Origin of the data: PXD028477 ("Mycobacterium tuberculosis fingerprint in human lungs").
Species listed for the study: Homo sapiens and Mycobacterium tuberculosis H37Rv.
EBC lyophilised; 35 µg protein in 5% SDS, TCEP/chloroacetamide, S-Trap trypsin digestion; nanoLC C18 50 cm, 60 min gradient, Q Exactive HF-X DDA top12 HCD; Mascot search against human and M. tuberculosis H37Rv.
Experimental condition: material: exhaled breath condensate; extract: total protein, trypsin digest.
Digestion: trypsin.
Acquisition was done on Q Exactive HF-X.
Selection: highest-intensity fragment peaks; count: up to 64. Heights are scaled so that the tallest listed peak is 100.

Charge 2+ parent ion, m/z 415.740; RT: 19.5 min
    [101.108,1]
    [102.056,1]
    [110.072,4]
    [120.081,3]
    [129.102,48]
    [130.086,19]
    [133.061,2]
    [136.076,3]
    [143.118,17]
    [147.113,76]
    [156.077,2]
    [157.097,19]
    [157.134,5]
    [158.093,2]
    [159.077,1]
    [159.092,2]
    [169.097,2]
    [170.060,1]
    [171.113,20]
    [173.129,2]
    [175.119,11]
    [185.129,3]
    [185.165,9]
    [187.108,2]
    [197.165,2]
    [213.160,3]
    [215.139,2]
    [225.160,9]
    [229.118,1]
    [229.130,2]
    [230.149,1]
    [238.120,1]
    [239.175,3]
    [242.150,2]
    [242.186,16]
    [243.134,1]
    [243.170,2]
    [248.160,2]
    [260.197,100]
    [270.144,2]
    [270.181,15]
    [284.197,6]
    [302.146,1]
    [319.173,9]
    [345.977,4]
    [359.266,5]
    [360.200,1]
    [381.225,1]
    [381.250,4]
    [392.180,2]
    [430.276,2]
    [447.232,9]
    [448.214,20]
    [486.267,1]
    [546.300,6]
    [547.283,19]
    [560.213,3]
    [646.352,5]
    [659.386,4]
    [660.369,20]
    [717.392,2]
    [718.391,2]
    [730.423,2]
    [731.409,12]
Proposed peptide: VALVEGSR
P(correct): 99%
Elemental formula: C35H63N11O12
Theoretical neutral mass: 829.4658 Da
Matched intensity: 25%
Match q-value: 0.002
From protein: Uncharacterized protein Rv2411c (Rv2411c, P9WLA9)
Residues: 475-482
Organism: Mycobacterium tuberculosis
Precursor neutral mass: 829.465 Da
Order not fixed by the main ion series: G6-S7
Labelled peaks: 102.06: Imm-E; 143.12: a2; 158.09: y1-NH3; 171.11: b2; 175.12: y1; 284.20: b3; 302.15: y3-NH3; 319.17: y3; 448.21: y4; 547.28: y5; 660.37: y6; 731.41: y7